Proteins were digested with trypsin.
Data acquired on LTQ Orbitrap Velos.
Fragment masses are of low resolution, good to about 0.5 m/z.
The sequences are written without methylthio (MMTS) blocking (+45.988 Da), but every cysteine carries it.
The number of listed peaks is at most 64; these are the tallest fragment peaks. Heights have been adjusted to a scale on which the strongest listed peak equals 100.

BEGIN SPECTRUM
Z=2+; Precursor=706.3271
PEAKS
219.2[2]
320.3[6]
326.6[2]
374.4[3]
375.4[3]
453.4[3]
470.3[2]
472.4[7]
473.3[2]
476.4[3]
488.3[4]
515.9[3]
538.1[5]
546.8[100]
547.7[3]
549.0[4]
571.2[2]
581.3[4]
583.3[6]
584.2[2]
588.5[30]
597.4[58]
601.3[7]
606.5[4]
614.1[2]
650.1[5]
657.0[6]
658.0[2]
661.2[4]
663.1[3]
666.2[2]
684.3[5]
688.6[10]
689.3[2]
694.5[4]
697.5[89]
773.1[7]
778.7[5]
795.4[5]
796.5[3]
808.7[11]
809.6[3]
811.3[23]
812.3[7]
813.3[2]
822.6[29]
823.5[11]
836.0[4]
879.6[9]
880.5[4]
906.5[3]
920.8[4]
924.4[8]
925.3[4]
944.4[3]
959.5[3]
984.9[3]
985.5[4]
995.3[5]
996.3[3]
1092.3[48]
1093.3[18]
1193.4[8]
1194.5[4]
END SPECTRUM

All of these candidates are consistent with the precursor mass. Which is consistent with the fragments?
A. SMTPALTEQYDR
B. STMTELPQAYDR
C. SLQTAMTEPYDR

Choice A, SMTPALTEQYDR. Matching the b and y ions to the spectrum gives 15 for A, 7 for B and 4 for C.

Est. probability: 0.99
Peak assignments:
| m/z | ion |
|---|---|
| 581.3 | y4 |
| 811.3 | y6 +TE |
| 924.4 | y7 +L |
| 995.3 | y8 +A |
| 1092.3 | y9 +P |
| 546.8 | y9^2+ |
| 1193.4 | y10 +T |
| 597.4 | y10^2+ |
| 219.2 | b2 +SM |
| 488.3 | b5 +TPA |
| 601.3 | b6 +L |
| 959.5 | b9 +TEQ |
| 588.5 | y10-H2O^2+ |
| 583.3 | b6-H2O |
| 684.3 | b7-H2O |
| 697.5 | p-H2O^2+ |
| 812.3 | y6 M+1 |
| 925.3 | y7 M+1 |
| 996.3 | y8 M+1 |
| 1093.3 | y9 M+1 |
| 1194.5 | y10 M+1 |